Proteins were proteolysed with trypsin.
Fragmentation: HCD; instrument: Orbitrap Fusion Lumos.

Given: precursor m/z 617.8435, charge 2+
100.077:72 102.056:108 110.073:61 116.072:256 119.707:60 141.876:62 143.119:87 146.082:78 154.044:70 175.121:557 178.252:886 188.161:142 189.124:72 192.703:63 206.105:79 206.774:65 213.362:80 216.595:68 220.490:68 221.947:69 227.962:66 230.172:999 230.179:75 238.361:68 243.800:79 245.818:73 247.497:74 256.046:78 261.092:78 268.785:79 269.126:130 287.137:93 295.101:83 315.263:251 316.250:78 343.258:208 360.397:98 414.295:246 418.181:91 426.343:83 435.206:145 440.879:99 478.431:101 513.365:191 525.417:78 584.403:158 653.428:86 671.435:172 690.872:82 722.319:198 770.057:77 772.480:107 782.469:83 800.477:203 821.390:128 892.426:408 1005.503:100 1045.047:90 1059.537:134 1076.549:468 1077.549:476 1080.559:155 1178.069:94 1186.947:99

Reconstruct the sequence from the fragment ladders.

Converting the precursor at m/z 617.8435 (2+) to neutral mass gives 1233.672 Da.

Take water plus a proton (19.018) as the start and read the y series from the C-terminus:
y1 175.121: +156.103 = R
y3 435.206: +260.085 = tentatively E + M, order unknown
y 722.319: +287.113 = tentatively T + W, order unknown
y 821.390: +99.071 = V
y 892.426: +71.036 = A
Last y ion to whole peptide (MH+): 342.25 = L/I with the terminal +229.16

b series, N-terminal end first, starting from the mass of a proton (1.007):
b1 343.258: +342.251 = L/I with the terminal +229.16
b2 414.295: +71.037 = A
b3 513.365: +99.070 = V
b4 584.403: +71.038 = A
b5 671.435: +87.032 = S
b6 800.477: +129.042 = E
Last b -> MH+ - H2O (whole peptide): 416.19 = residues not identified by this step

Combined: [+229.1629]-LAVASE[260.085]R. These steps give only the mass of each gap. L = Leu or Ile.

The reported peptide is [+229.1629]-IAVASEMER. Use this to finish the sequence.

260.085 Da is ME, whose residues add up to 260.083.
Calculated mass 1233.659 Da; observed 1233.672 Da.

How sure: 99%
Fragment ions:
| m/z | ion |
|---|---|
| 102.056 | imm. E |
| 175.121 | y1 |
| 230.172 | intact tag |
| 287.137 | y2-NH3 |
| 315.263 | a1 |
| 343.258 | b1 |
| 414.295 | b2 |
| 418.181 | y3-NH3 |
| 435.206 | y3 |
| 513.365 | b3 |
| 584.403 | b4 |
| 653.428 | b5-H2O |
| 671.435 | b5 |
| 722.319 | y6 |
| 772.480 | a6 |
| 782.469 | b6-H2O |
| 800.477 | b6 |
| 821.390 | y7 |
| 892.426 | y8 |